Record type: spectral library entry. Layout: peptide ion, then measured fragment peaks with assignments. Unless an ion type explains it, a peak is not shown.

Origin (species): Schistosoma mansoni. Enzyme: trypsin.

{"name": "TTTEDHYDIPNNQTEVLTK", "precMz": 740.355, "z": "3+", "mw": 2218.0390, "mz": [185.09, 203.10, 248.16, 326.14, 361.24, 416.15, 460.31, 531.18, 589.36, 657.28, 667.26, 685.28, 690.41, 801.44, 848.33, 932.51, 945.35, 963.37, 1046.55, 1048.46, 1076.45, 1126.56, 1143.60], "rel": [8, 10, 21, 11, 17, 10, 14, 13, 9, 12, 8, 12, 26, 9, 11, 10, 9, 100, 15, 16, 39, 16, 22], "ann": ["b2-H2O", "b2", "y2", "PNN internal", "y3", "DHY internal", "y4", "DHYD internal", "y5", "a6", "b6-H2O", "b6", "y6", "y7-NH3", "b7", "y8", "b8-H2O", "b8", "y9", "a9", "b9", "y10-NH3", "y10"]}
Confidence in the match: 0.99